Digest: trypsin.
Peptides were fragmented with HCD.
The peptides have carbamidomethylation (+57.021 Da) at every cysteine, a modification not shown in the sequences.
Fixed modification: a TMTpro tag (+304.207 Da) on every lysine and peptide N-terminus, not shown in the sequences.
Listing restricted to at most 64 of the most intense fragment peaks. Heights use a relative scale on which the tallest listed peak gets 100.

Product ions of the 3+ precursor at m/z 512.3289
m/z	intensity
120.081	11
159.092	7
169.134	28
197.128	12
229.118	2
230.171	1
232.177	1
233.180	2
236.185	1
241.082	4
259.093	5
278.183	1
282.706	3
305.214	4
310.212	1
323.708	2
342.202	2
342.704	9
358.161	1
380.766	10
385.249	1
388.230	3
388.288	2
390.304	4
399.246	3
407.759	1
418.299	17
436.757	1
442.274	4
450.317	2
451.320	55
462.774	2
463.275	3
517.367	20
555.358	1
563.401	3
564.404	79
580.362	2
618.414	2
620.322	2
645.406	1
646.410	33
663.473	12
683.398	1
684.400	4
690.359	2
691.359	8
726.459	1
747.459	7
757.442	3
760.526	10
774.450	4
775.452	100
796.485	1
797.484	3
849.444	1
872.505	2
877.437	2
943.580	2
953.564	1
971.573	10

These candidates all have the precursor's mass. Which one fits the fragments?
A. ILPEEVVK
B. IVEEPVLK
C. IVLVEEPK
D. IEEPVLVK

IVEEPVLK, candidate B. Count the b and y ions that match: 2 for A, 12 for B, 3 for C and 4 for D.

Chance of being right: 99%
Ions assigned: 169.134 -> internal PV-CO, 197.128 -> internal PV, 229.118 -> internal VE, 241.082 -> internal EE-H2O, 259.093 -> internal EE, 282.706 -> y2²⁺, 305.214 -> cleaved tag, 310.212 -> internal PVL, 358.161 -> internal VEE, 380.766 -> y4²⁺, 390.304 -> a1, 418.299 -> b1, 451.320 -> y1, 517.367 -> b2, 564.404 -> y2, 618.414 -> a3, 646.410 -> b3, 663.473 -> y3, 747.459 -> a4, 757.442 -> b4-H2O, 760.526 -> y4, 775.452 -> b4, 872.505 -> b5, 943.580 -> a6, 953.564 -> b6-H2O, 971.573 -> b6